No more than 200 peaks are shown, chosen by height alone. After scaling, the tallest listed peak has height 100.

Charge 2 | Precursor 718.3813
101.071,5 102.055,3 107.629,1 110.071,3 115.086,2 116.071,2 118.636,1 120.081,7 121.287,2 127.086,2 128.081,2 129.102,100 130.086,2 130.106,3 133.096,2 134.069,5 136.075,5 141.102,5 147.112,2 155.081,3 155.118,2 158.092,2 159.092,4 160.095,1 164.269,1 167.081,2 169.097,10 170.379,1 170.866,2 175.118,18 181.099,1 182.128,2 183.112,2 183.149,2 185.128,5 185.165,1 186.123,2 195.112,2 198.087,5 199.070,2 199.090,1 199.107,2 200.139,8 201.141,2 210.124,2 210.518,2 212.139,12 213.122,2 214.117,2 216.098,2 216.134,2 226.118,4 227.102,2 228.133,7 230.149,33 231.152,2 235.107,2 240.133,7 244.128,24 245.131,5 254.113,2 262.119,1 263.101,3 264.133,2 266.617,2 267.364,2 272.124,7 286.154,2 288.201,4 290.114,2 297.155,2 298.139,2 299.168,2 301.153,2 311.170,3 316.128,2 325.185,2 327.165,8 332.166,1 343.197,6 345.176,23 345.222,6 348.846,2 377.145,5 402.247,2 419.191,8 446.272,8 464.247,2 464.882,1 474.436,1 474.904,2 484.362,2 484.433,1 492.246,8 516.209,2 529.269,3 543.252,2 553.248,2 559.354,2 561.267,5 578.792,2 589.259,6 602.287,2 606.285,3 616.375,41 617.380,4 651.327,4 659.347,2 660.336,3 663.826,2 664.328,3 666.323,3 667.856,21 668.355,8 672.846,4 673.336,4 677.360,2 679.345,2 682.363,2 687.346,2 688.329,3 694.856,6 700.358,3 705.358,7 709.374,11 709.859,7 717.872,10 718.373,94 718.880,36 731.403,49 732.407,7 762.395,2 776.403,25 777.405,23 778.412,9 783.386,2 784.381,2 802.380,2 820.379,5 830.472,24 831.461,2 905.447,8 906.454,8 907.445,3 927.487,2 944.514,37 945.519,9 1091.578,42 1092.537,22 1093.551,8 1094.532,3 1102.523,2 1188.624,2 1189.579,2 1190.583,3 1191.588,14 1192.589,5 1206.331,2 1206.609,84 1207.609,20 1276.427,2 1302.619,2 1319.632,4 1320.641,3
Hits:
* TKDFNVDGLTGLR [0.99]
Molecular formula: C62H102N18O21; Calculated mass: 1434.7467 Da; Precursor mass error: +0.9 ppm; Intensity explained: 59%; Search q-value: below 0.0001; From protein: Lipoxygenase (AXG93_4776s1140, A0A176VTJ9); Order not fixed by the main ion series: none
Assigned peaks: y1 at 175.12, y2 at 288.20, y3 at 345.22, y4 at 446.27, y5 at 559.35, y6 at 616.38, y7 at 731.40, y8 at 830.47, y9 at 944.51, y10 at 1091.58, y11 at 1206.61, y12²⁺ at 667.86, b2 at 230.15, b3 at 345.18, b4 at 492.25, b5 at 606.29, b6 at 705.36, b7 at 820.38, y1-NH3 at 158.09, y9-NH3 at 927.49, y9-NH3²⁺ at 464.25, y11-NH3 at 1189.58, y12-NH3²⁺ at 659.35, b2-H2O at 212.14, b2-NH3 at 213.12, b3-H2O at 327.17, b5-NH3 at 589.26, b6-H2O at 687.35, b6-NH3 at 688.33, a6 at 677.36, precursor-H2O²⁺ at 709.37, precursor-NH3²⁺ at 709.86, precursor²⁺ at 718.37, internal NV-CO at 186.12, internal NV at 214.12, internal KD-CO at 216.13, internal DF-CO at 235.11, internal KD at 244.13, internal FN at 262.12, internal DF at 263.10, internal VDG at 272.12, internal DFN at 377.15, imm. F at 120.08, b2 M+1 at 231.15, internal KD M+1 at 245.13, y6 M+1 at 617.38, y12²⁺ M+1 at 668.36, precursor²⁺ M+1 at 718.88, y7 M+1 at 732.41, y9 M+1 at 945.52, y11-NH3 M+1 at 1190.58, y11 M+1 at 1207.61

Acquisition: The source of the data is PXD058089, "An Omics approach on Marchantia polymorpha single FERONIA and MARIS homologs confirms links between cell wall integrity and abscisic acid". Species of origin: Marchantia polymorpha. Conditions of this sample: run type: fraction series; material: thallus with rhizoids; pooled conditions: Tak-1, Tak-2, Mpfer-1, Mpmri-1; extract: strong cation exchange fractionation; fraction: SCX fraction 8. The peptides result from digestion with trypsin. The fragmentation method was HCD, and the measurements were made on Q Exactive Plus.